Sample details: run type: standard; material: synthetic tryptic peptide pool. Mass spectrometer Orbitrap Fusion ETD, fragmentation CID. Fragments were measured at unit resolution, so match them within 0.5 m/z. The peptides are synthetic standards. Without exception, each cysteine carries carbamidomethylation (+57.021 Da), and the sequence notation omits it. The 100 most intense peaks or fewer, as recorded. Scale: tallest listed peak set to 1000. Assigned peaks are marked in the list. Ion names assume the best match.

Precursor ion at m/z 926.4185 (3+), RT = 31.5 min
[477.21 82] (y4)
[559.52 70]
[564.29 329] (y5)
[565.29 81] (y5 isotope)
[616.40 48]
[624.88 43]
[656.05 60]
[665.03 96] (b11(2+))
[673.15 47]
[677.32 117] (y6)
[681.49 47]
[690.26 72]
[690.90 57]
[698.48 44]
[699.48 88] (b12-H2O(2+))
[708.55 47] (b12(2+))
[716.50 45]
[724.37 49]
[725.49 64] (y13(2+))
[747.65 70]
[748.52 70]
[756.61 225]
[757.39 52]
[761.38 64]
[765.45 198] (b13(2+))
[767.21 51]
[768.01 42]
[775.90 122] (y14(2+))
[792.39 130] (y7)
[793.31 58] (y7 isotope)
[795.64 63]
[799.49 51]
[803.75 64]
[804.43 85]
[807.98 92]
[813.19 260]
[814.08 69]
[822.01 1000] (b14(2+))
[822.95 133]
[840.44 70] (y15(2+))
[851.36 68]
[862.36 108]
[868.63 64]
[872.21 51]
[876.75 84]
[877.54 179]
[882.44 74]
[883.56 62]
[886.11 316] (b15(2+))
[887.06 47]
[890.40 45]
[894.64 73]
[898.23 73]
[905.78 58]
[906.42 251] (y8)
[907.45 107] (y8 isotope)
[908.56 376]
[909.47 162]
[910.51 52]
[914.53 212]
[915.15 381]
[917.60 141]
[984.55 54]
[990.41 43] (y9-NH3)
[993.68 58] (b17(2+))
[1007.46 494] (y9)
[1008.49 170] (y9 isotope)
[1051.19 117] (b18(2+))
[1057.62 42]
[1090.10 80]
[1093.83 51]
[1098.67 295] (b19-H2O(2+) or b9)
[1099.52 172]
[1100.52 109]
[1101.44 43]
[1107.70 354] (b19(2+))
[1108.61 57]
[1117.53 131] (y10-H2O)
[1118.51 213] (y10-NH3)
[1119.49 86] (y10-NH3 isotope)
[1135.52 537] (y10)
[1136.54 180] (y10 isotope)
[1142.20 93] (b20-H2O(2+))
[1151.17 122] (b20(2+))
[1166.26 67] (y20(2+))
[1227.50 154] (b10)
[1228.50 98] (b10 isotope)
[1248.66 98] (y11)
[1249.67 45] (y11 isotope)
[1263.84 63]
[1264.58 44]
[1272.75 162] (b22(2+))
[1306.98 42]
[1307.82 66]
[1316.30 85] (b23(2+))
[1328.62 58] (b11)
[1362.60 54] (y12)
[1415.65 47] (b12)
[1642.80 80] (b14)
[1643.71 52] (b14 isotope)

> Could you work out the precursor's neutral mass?
The calculation (m/z − 1.00728) × 3 returns 2776.234 Da.

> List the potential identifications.
STEESLHQWETSNIQTNDISDQSK
Confidence in the match: firm

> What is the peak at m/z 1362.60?
m/z 1362.60 is identified as y12, representing the last 12 residues (NIQTNDISDQSK), charge 1+.

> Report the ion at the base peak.
The peak at m/z 822.01 is the ion b14(2+), which here means the first 14 residues (STEESLHQWETSNI), charge 2+.